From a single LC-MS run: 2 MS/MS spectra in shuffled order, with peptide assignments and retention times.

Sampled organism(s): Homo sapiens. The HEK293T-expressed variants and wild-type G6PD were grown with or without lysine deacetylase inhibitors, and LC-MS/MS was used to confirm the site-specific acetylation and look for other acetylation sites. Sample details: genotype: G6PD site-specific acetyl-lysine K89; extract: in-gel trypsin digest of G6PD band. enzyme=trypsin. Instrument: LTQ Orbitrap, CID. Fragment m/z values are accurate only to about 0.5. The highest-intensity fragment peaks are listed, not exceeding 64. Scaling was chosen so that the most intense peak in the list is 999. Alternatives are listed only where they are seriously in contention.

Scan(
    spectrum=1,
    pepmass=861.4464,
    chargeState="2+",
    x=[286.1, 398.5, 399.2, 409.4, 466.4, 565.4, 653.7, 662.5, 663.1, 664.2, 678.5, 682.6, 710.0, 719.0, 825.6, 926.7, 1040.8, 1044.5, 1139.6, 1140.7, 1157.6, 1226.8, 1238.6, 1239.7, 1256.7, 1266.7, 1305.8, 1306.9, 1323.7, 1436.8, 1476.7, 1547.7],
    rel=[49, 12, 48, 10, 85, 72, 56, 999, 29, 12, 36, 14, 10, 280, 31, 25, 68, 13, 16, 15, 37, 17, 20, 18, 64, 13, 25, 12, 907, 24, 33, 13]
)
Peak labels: 409.4 y3; 466.4 y4; 565.4 y5; 678.5 y6; 825.6 y7; 926.7 y8; 1040.8 y9; 1323.7 y11; 662.5 y11^2; 1436.8 y12; 719.0 y12^2; 286.1 b3; 399.2 b4; 1044.5 b9; 1157.6 b10; 1256.7 b11; 1476.7 b13; 1305.8 y11-H2O; 653.7 y11-H2O^2; 1238.6 b11-H2O
Suggested sequence: DGLLPE[Carbamidomethyl]NTFIVGYAR (prob. 0.90)
tR = 65.5 min

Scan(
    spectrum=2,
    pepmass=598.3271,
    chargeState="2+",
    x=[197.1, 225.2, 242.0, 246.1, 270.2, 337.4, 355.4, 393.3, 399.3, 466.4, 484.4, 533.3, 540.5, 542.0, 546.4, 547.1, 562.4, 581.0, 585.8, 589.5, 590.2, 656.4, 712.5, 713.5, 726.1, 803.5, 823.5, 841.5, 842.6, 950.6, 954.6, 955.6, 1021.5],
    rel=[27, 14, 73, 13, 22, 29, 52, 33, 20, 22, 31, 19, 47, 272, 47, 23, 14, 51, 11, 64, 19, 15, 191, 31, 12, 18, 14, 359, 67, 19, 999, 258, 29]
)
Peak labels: 393.3 y3; 712.5 y5; 841.5 y6; 954.6 y7; 542.0 y8^2; 355.4 b3; 484.4 b4; 656.4 b5; 950.6 b7; 1021.5 b8; 225.2 b2-NH3; 337.4 b3-H2O; 466.4 b4-H2O; 589.5 precursor-H2O^2; 713.5 y5 13C; 842.6 y6 13C; 955.6 y7 13C
Suggested sequence: LKLED[Carbamidomethyl]FFAR (prob. 0.90)
tR = 50.2 min